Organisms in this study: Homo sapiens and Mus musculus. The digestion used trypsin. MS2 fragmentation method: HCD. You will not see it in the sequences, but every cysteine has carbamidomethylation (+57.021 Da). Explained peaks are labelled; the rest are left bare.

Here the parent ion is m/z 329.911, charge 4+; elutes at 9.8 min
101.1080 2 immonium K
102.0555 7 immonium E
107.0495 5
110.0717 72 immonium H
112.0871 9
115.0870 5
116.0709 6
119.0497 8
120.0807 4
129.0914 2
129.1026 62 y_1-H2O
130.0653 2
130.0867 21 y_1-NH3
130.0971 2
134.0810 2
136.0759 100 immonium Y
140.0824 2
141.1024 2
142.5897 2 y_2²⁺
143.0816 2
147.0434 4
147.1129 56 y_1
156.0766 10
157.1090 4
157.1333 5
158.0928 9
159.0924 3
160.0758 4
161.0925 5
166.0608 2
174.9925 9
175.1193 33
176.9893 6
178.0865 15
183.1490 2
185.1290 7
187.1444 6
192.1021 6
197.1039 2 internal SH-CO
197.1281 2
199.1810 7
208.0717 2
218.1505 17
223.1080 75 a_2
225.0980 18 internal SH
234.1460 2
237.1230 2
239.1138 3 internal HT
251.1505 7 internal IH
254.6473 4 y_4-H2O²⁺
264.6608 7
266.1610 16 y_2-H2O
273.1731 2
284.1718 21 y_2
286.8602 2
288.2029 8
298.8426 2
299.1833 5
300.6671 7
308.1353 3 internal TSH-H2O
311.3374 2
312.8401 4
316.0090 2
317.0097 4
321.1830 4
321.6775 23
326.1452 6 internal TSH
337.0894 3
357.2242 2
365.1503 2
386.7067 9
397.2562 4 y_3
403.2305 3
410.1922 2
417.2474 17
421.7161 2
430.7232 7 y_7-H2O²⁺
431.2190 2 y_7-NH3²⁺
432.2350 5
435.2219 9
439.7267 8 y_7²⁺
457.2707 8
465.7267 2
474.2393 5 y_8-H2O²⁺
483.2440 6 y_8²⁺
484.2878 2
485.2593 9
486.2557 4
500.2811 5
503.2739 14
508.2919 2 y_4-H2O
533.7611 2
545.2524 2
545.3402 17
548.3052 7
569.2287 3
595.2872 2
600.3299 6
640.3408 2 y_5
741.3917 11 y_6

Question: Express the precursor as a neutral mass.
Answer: Evaluating 4 × (m/z − 1.00728) gives 1315.615 Da.

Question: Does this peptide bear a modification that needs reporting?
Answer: Modifications to report: none.

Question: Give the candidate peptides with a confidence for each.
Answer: SYTSHTNEIHK
Certainty: almost certain

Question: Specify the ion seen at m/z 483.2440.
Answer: What appears at m/z 483.2440 is y_8²⁺, namely the last 8 residues (SHTNEIHK), charge 2+.

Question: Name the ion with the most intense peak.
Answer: The peak at m/z 136.0759 is the ion immonium Y, which here means the immonium ion of tyrosine.